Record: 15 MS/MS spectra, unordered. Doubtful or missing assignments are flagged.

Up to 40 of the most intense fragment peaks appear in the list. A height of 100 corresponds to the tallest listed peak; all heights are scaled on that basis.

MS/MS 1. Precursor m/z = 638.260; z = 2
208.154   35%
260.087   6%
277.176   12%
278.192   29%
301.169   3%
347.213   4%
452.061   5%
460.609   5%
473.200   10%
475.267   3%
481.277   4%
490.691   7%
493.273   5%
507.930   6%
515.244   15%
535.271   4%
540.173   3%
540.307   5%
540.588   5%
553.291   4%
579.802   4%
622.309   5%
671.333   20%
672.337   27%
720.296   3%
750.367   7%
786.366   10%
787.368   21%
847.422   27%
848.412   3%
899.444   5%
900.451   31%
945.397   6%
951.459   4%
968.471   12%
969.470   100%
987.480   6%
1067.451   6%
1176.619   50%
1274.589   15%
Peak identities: 278.19 is y2+; 720.30 is y6+; 945.40 is y9+; 473.20 is y9++; 347.21 is y3-H3PO4+; 535.27 is y5-H3PO4+; 622.31 is y6-H3PO4+; 750.37 is y8-H3PO4+; 847.42 is y9-H3PO4+
Suggested sequence: ASGDPGASGMS[Phospho]PR[Label:13C(6)]
Confidence in the match: medium, 80%
Also possible: ASGDPGAS[Phospho]GMSPR[Label:13C(6)], very low, 10%
The fragments leave the site open.

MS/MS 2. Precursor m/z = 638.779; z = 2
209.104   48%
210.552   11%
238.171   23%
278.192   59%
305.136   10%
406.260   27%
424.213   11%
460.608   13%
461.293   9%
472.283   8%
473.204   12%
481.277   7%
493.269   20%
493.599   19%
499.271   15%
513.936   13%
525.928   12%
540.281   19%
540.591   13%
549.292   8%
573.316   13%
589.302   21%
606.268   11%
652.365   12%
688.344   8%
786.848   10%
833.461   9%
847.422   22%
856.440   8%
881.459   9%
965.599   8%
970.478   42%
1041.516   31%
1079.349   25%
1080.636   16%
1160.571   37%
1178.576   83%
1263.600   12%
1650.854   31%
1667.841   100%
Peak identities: 238.17 is y2+; 573.32 is y5+; 688.34 is y6+; 209.10 is b2+; 856.44 is y8-H3PO4+; 970.48 is y9-H3PO4+; 1041.52 is y10-H3PO4+; 305.14 is b3-H2O+; 606.27 is b6-H3PO4+
Suggested sequence: HANS[Phospho]VDTSFSK[Label:2H(4)]
Confidence in the match: high, 99%

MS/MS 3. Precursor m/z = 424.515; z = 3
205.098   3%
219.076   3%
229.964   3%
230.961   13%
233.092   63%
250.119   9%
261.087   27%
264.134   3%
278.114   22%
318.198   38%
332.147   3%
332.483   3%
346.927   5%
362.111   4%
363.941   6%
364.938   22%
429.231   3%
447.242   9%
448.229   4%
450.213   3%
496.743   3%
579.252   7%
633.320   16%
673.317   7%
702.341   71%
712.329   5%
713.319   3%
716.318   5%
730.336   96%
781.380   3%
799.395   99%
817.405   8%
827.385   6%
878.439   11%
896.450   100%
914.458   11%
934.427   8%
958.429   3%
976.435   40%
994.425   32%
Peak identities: 318.20 is y2+; 447.24 is y3+; 633.32 is y4+; 994.43 is y7+; 332.15 is y7+++; 278.11 is b2+; 429.23 is y3-H2O+; 702.34 is y5-H3PO4+; 799.40 is y6-H3PO4+; 896.45 is y7-H3PO4+; 261.09 is b2-NH3+; 250.12 is a2+; 362.11 is internal-PPS[Phospho]; 332.48 is y7+++ M+1
Suggested sequence: YNPPS[Phospho]WEHR[Label:13C(6)]
Confidence in the match: high, 99%

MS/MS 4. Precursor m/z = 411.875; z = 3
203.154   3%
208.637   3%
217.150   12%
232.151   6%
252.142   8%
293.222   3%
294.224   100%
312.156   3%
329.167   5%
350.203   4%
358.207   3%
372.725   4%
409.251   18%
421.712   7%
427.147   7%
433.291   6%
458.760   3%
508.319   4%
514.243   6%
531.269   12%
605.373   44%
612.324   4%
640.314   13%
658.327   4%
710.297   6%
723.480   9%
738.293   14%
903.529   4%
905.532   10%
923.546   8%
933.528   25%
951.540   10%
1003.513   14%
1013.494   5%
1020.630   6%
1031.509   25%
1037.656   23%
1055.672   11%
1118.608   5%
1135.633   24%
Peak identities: 294.22 is y2+; 409.25 is y3+; 508.32 is y4+; 605.37 is y5+; 1003.51 is y8-H3PO4+; 531.27 is b4-H3PO4+; 421.71 is b7-H3PO4++; 312.16 is internal-PVD
Suggested sequence: K[Label:2H(4)]S[Phospho]R[Label:13C(6)]S[Phospho]PVDLR[Label:13C(6)]
Confidence in the match: high, 99%

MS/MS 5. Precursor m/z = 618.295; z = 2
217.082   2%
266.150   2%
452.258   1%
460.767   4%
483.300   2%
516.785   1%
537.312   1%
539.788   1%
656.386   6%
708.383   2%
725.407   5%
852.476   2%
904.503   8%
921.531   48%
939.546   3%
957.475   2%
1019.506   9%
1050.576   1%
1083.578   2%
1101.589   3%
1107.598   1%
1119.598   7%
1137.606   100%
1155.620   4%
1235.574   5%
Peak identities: 656.39 is y5+; 1019.51 is y8+; 217.08 is b2+; 725.41 is y6-H3PO4+; 921.53 is y8-H3PO4+; 1050.58 is y9-H3PO4+; 957.48 is b9-H3PO4+; 1235.57 is precursor+
Suggested sequence: SEPVS[Phospho]PSR[Label:13C(6)]ER[Label:13C(6)]
Confidence in the match: fairly high, 95%

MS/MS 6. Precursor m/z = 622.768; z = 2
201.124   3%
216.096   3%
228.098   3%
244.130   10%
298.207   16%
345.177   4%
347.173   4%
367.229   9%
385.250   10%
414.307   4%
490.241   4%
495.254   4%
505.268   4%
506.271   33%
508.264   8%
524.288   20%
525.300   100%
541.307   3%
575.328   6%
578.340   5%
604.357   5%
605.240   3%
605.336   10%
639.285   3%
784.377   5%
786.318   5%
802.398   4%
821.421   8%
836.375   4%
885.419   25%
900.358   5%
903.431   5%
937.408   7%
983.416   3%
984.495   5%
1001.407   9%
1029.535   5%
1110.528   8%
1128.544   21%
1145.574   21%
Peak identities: 385.25 is y3+; 639.29 is y5+; 786.32 is y6+; 900.36 is y7+; 1001.41 is y8+; 244.13 is b3+; 345.18 is b4+; 541.31 is y5-H3PO4+; 903.43 is y8-H3PO4+; 937.41 is y8-CH4SO+
Suggested sequence: SGVTNM[Oxidation]SS[Phospho]PHK[Label:2H(4)]
Confidence in the match: medium, 70%
Also possible: SGVTNM[Oxidation]S[Phospho]SPHK[Label:2H(4)], very low, 15%; something else, very low, 15%
The fragments leave the site open.

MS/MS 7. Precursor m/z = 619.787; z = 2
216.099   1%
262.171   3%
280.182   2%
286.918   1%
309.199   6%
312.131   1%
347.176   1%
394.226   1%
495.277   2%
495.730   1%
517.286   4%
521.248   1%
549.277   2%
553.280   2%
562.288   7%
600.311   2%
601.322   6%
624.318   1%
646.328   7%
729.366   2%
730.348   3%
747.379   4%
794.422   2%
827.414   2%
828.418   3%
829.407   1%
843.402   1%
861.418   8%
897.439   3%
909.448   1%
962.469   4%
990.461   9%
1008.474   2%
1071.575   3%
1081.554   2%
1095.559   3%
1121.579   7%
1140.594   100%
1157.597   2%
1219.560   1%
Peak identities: 280.18 is y2+; 394.23 is y3+; 495.28 is y4+; 624.32 is y5+; 794.42 is y7+; 909.45 is y8+; 1071.58 is y9+; 262.17 is y2-H2O+; 347.18 is b3-H3PO4+; 517.29 is b5-H3PO4+; 646.33 is b6-H3PO4+; 747.38 is b7-H3PO4+; 861.42 is b8-H3PO4+; 990.46 is b9-H3PO4+
Suggested sequence: S[Phospho]R[Label:13C(6)]DAVETNEK[Label:2H(4)]
Confidence in the match: high, 99%

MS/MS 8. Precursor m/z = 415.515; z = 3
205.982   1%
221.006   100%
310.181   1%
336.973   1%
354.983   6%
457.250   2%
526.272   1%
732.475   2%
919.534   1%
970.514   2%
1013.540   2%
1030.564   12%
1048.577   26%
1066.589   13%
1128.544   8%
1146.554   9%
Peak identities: 310.18 is y2+; 457.25 is y3+; 526.27 is y4-H3PO4+
Suggested sequence: ER[Label:13C(6)]S[Phospho]R[Label:13C(6)]S[Phospho]FER[Label:13C(6)]
Confidence in the match: fairly high, 85%
Also possible: something else, very low, 15%

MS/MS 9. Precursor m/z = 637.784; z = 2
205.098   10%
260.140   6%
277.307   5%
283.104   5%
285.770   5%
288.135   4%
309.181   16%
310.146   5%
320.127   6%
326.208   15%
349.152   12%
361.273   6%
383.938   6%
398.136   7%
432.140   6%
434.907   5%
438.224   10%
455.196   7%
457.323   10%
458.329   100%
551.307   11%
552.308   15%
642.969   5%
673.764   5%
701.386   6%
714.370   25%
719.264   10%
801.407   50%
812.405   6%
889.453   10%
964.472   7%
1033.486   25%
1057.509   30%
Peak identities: 361.27 is y3+; 458.33 is y4+; 889.45 is y9+; 288.14 is b3-H3PO4+; 719.26 is b8-H3PO4+
Suggested sequence: FS[Phospho]AGGDSDPPLK[Label:2H(4)]
Confidence in the match: medium, 75%
Also possible: something else, very low, 25%

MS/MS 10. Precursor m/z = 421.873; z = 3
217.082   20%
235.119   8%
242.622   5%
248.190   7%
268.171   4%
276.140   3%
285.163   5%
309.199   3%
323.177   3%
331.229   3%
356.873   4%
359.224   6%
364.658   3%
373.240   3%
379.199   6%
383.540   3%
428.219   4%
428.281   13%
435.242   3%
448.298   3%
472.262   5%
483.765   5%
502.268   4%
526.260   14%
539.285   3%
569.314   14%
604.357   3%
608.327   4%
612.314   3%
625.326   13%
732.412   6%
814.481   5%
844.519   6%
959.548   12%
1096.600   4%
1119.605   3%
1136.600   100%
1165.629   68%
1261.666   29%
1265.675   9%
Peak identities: 309.20 is y2+; 472.26 is y3+; 569.31 is y4+; 285.16 is y4++; 844.52 is y6+; 959.55 is y7+; 1096.60 is y8+; 242.62 is b4-H3PO4++
Suggested sequence: S[Phospho]HDR[Label:13C(6)]LPYQR[Label:13C(6)]
Confidence in the match: fairly high, 90%

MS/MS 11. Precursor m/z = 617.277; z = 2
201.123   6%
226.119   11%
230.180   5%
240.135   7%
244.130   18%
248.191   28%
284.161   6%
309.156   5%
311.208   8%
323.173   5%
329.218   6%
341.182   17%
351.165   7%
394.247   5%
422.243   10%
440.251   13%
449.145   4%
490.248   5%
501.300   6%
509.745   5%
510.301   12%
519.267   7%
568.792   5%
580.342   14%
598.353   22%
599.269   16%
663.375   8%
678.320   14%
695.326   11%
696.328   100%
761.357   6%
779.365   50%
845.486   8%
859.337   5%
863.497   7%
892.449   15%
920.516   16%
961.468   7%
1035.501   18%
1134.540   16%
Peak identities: 248.19 is y2+; 599.27 is y5+; 696.33 is y6+; 244.13 is b3+; 230.18 is y2-H2O+; 501.30 is y5-H3PO4+; 598.35 is y6-H3PO4+; 678.32 is y6-H2O+; 779.37 is y7-H3PO4+; 859.34 is y7-H2O+; 892.45 is y8-H3PO4+; 490.25 is y9-H3PO4++; 226.12 is b3-H2O+; 440.25 is b5-H3PO4+; 201.12 is internal-SL; 449.15 is internal-PPSS[Phospho]
Suggested sequence: VGSLT[Phospho]PPSS[Phospho]PK[Label:2H(4)]
Confidence in the match: fairly high, 90%
Also possible: VGSLT[Phospho]PPS[Phospho]SPK[Label:2H(4)], very low, 10%
The fragments leave the site open.

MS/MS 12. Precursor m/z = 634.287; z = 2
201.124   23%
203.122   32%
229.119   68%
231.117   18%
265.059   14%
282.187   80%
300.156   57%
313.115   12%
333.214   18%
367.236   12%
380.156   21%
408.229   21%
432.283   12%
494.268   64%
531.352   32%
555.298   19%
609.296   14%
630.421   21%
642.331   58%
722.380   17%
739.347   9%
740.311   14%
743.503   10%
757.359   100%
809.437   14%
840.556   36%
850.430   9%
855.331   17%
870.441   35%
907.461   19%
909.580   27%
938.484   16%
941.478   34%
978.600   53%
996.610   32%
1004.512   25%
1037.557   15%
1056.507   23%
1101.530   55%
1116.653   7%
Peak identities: 282.19 is y2+; 740.31 is y6+; 855.33 is y7+; 229.12 is b2+; 300.16 is b3+; 408.23 is y4-H3PO4+; 555.30 is y5-H3PO4+; 642.33 is y6-H3PO4+; 757.36 is y7-H3PO4+; 870.44 is y8-H3PO4+; 941.48 is y9-H3PO4+; 1056.51 is y10-H3PO4+; 201.12 is a2+
Suggested sequence: LDALDSFGS[Phospho]TR[Label:13C(6)]
Confidence in the match: fairly high, 90%
Also possible: LDALDSFGST[Phospho]R[Label:13C(6)], very low, 5%
The fragments leave the site open.

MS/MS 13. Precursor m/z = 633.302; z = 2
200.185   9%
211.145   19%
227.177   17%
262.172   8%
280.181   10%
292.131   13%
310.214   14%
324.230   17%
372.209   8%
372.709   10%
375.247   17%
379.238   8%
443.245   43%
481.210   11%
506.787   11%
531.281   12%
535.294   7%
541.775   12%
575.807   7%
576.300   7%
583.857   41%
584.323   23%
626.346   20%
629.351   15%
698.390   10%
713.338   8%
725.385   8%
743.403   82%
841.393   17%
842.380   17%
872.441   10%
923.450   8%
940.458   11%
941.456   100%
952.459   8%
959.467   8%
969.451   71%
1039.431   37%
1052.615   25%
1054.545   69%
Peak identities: 280.18 is y2+; 443.25 is y3+; 629.35 is y5+; 872.44 is y7+; 1039.43 is y8+; 227.18 is b2+; 262.17 is y2-H2O+; 941.46 is y8-H3PO4+; 1054.55 is y9-H3PO4+; 725.39 is b7-H3PO4+; 584.32 is precursor-H3PO4++
Suggested sequence: LIS[Phospho]ENSVYEK[Label:2H(4)]
Confidence in the match: high, 99%

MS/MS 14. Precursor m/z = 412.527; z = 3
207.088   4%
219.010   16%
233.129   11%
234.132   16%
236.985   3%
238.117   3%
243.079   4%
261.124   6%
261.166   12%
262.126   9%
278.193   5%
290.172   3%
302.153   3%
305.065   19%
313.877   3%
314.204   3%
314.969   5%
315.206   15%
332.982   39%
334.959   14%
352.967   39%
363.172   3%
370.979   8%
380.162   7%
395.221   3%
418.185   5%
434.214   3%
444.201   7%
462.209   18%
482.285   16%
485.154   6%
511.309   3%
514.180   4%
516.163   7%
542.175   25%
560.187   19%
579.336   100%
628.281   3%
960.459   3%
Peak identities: 278.19 is y2+; 482.29 is y4+; 579.34 is y5+; 290.17 is y5++; 305.07 is b2+; 560.19 is b5+; 261.17 is y2-NH3+; 233.13 is y4-NH3++; 207.09 is b2-H3PO4+; 485.15 is b4-H2O+; 243.08 is b4-H2O++; 462.21 is b5-H3PO4+; 542.18 is b5-H2O+; 302.15 is internal-PGF
Suggested sequence: HS[Phospho]PTGPPGFPR[Label:13C(6)]
Confidence in the match: high, 99%

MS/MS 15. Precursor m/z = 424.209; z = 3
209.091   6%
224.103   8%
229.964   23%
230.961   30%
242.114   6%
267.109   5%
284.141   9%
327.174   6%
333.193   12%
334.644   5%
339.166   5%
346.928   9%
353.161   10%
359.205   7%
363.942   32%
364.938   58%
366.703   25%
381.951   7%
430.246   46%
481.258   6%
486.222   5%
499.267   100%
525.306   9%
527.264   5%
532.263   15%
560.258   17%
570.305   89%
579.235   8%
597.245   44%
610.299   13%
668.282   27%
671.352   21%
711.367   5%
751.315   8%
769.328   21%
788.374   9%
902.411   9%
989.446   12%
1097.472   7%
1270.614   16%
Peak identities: 711.37 is y6+; 267.11 is b2+; 560.26 is b5+; 788.37 is b7+; 902.41 is b8+; 989.45 is b9+; 486.22 is b9-H2O++; 532.26 is a5+; 1270.61 is precursor+
Suggested sequence: HEVGHIDNSMK[Label:2H(4)]
Confidence in the match: low, 55%
Also possible: something else, low, 45%

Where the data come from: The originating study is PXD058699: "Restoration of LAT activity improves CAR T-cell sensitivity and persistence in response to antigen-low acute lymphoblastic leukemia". Sample from Homo sapiens. Protease used: trypsin. Instrument: Q Exactive HF-X. Fragment m/z values are singly charged equivalents where a charge could be assigned, and as recorded otherwise.